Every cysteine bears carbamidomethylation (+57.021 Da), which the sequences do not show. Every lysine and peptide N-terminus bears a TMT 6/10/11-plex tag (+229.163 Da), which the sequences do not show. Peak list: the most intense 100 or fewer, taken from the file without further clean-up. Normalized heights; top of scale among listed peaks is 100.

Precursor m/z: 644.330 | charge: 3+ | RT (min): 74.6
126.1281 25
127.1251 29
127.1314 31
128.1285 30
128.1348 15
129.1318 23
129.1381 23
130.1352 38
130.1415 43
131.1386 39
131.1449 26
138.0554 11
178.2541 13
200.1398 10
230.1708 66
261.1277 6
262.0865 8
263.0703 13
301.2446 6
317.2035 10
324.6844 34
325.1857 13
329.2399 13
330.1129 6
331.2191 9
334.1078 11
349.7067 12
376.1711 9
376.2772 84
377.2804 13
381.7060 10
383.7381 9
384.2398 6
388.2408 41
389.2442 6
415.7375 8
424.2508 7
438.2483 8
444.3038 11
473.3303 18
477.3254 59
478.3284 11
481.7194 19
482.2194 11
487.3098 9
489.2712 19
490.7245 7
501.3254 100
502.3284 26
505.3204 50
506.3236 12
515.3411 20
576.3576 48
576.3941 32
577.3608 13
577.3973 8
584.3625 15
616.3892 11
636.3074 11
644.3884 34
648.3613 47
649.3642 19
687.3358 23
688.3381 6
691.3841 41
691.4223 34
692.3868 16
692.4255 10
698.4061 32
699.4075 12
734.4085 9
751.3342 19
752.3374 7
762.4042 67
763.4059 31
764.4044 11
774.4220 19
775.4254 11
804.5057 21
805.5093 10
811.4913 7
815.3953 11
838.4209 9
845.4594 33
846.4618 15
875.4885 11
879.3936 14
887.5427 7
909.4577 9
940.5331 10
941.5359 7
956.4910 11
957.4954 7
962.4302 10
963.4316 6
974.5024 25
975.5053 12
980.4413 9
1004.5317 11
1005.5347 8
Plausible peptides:
* VCM[Oxidation]DQTM[Oxidation]LDVTK - 0.99
Intensity explained: 42%; Backbone bonds with an ion: 11 of 11; Source protein: Alanine racemase (Dhaf_1342, B8G280); Residues: 308-319; Neutral mass: 1929.968 Da
Fragment annotation: 376.2772 y1, 477.3254 y2, 576.3941 y3, 691.4223 y4, 804.5057 y5, 329.2399 b1, 489.2712 b2, 636.3074 b3, 751.3342 b4, 879.3936 b5, 980.4413 b6, 887.5427 y6-CH4SO, 687.3358 b4-CH4SO, 815.3953 b5-CH4SO, 962.4302 b6-H2O, 301.2446 a1, 230.1708 whole tag, 126.1281 tag reporter, 127.1251 tag reporter, 127.1314 tag reporter, 128.1285 tag reporter, 128.1348 tag reporter, 129.1318 tag reporter, 129.1381 tag reporter, 130.1352 tag reporter, 130.1415 tag reporter, 131.1386 tag reporter, 131.1449 tag reporter, 377.2804 y1+i, 478.3284 y2+i, 577.3973 y3+i, 688.3381 b4-CH4SO+i, 692.4255 y4+i, 752.3374 b4+i, 805.5093 y5+i, 963.4316 b6-H2O+i

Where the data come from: The material is from Desulfitobacterium hafniense DCB-2. Experimental condition: strain: DCB-2; material: cells; extract: OFF-Gel peptide fraction; fraction: 01. Proteins were digested with trypsin. How were the spectra acquired? On Orbitrap Fusion Lumos, using HCD.